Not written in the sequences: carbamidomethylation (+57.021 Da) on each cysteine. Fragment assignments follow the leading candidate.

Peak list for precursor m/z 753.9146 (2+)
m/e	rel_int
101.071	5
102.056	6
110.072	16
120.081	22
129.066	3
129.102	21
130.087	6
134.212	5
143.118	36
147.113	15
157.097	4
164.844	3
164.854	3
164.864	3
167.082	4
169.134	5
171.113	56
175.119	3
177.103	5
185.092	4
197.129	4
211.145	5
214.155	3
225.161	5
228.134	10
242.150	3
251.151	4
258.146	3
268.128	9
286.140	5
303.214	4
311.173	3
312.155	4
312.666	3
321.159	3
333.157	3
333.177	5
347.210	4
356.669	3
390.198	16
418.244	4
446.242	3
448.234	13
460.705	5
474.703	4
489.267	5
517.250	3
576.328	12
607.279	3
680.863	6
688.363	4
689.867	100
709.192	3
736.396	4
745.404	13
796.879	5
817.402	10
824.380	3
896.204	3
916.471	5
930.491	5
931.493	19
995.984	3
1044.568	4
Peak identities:
m/z 147.113: y1 +K
m/z 303.214: y2 +R
m/z 576.328: y4 +LC
m/z 171.113: b2 +GI
m/z 228.134: b3 +G
m/z 446.242: b5 +FA
m/z 931.493: b9
m/z 680.863: b12(2+) +LCR
m/z 129.102: y1-H2O
m/z 130.087: y1-NH3
m/z 930.491: y7-H2O
m/z 143.118: a2
m/z 418.244: a5
m/z 745.404: p-NH3(2+)
m/z 120.081: F immonium
Assignment: GIGFAITRDLCRK
Posterior probability: 99%
Modifications: only the fixed ones | Backbone bonds with an ion: 6 of 12 | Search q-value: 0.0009 | Measured neutral mass: 1505.815 Da | Order not shown by the fragments: G1-I2, F4-A5, I6-D9, L10-C11

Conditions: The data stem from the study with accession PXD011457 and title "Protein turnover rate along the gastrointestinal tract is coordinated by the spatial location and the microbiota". The sample was obtained from Mus musculus. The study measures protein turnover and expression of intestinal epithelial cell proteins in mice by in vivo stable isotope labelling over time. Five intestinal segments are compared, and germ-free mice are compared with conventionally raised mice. The sample: fraction: SAX fraction pH 11. Proteins were cut into peptides with trypsin. Spectra were acquired by HCD fragmentation.